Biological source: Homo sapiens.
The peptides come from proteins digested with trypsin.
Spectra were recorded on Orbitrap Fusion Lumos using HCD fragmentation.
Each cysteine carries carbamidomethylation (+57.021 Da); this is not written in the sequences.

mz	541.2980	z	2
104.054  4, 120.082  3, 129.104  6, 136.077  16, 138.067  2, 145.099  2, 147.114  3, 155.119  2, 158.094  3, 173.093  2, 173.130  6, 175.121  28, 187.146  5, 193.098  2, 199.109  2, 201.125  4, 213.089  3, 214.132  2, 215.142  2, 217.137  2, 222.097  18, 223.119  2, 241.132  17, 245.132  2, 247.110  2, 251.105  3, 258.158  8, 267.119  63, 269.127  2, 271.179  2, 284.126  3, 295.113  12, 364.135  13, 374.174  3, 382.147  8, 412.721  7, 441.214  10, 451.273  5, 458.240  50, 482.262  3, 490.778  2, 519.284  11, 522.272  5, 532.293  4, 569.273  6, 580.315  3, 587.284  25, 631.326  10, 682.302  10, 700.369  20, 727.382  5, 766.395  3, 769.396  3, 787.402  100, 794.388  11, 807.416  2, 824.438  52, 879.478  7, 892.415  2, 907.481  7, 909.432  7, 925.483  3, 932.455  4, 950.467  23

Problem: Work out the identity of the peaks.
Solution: 120.082 imm F, 136.077 imm Y, 158.094 y1-NH3, 175.121 y1, 241.132 b2-NH3, 258.158 b2, 271.179 y2-NH3, 374.174 internal PFE, 412.721 y6++, 451.273 y3, 482.262 y7-NH3++, 490.778 y7++, 532.293 parent-H2O++, 580.315 y4, 631.326 b5, 727.382 y5, 766.395 a6, 794.388 b6, 807.416 y6-NH3, 824.438 y6, 879.478 a7, 907.481 b7

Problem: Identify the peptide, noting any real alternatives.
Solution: TRPFEYLR (99%)
Another precursor seems to contribute: MYSIEPADR (2+), giving 295.113 b2, 382.147 b3, 458.240 y4, 587.284 y5, 700.369 y6, 787.402 y7, 950.467 y8